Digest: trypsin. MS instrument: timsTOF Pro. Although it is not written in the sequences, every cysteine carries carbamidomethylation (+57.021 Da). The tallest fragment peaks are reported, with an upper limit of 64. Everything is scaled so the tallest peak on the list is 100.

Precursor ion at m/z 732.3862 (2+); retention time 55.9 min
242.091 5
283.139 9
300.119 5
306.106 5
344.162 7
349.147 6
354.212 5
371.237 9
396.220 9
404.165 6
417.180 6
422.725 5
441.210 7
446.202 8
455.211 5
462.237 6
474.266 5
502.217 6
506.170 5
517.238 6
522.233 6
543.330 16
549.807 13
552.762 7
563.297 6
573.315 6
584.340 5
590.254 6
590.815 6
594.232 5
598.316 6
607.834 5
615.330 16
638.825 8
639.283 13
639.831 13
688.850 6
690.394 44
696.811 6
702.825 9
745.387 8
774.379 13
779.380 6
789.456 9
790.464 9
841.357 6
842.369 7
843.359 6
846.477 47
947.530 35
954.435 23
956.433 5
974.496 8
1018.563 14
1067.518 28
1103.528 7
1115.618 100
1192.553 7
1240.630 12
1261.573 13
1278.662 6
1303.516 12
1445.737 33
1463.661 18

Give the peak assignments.
371.237 -> y3, 543.330 -> y5, 690.394 -> y6, 789.456 -> y7, 846.477 -> y8, 947.530 -> y9, 474.266 -> y9++, 1018.563 -> y10, 1115.618 -> y11, 615.330 -> y12++, 349.147 -> b3, 446.202 -> b4, 517.238 -> b5, 774.379 -> b8, 354.212 -> y3-NH3, 549.807 -> y11-NH3++, 283.139 -> int(NPA)

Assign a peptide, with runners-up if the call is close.
1. AYNPATGVFTAPVR, 99%

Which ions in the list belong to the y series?
y3, y5, y6, y7, y8, y9, y10, y11 and y12.

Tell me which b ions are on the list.
b3, b4, b5 and b8.

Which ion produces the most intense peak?
The peak at m/z 1115.618 comes from y11, that is, the last 11 residues (PATGVFTAPVR), charge 1+.